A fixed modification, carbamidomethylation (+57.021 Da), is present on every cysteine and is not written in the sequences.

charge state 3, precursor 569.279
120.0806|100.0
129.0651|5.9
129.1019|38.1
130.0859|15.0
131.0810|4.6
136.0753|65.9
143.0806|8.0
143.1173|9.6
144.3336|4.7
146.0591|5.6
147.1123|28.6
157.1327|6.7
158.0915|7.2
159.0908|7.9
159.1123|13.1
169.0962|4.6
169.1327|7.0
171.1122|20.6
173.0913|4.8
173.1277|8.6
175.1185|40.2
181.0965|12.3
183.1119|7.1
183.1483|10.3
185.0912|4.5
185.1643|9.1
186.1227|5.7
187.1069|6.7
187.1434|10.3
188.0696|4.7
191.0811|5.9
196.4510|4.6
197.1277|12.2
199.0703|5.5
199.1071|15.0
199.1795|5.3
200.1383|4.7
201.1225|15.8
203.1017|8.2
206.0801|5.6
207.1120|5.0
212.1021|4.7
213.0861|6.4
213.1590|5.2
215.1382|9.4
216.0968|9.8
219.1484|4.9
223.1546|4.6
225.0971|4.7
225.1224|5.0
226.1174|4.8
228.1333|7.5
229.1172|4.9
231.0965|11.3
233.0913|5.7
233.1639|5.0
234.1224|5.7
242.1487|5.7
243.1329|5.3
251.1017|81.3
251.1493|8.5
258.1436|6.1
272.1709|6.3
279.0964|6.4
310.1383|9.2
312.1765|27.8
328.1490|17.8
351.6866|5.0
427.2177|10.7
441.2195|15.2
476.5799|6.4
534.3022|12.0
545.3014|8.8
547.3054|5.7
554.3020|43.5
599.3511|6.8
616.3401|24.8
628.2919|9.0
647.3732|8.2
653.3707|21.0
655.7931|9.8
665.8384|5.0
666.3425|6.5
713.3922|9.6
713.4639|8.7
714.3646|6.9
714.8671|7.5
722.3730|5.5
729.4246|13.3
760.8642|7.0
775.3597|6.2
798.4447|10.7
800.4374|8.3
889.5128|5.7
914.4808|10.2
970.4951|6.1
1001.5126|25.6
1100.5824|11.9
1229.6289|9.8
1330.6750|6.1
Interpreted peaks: 120.0806 Imm-F; 136.0753 Imm-Y; 158.0915 y1-NH3; 159.1123 internal-VS-CO; 169.0962 internal-VS-H2O; 171.1122 internal-PT-CO; 175.1185 y1; 181.0965 internal-PT-H2O; 185.1643 internal-VL-CO; 187.1069 internal-VS; 199.1071 internal-PT; 201.1225 internal-EV-CO; 203.1017 internal-TE-CO; 213.0861 internal-TE-H2O; 213.1590 internal-VL; 215.1382 internal-LE-CO; 225.1224 internal-LE-H2O; 229.1172 internal-EV; 231.0965 internal-TE; 243.1329 internal-LE; 251.1017 a2; 279.0964 b2; 310.1383 internal-PTE-H2O; 312.1765 y2; 328.1490 internal-PTE; 427.2177 internal-PTEV; 441.2195 y3; 476.5799 y12+++; 554.3020 y4; 628.2919 internal-PTEVSN; 653.3707 y5; 665.8384 y11++; 666.3425 y11++ 13C; 714.3646 y12++; 714.8671 y12++ 13C; 800.4374 y6; 914.4808 y7; 1001.5126 y8; 1100.5824 y9; 1229.6289 y10; 1330.6750 y11
Call: DYPTEVSNFVLEHR
P(correct): 99%
Next best: none found
Mods: none
Elemental formula: C76H112N20O25
Intensity explained: 60%
Neutral mass: 1704.815 Da

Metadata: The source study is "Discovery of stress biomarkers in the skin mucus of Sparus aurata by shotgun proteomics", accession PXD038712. The sample originates from Sparus aurata. Sample conditions: material: skin mucus; treatment: hypoxia. The digest was prepared with trypsin. MS instrument: Q Exactive.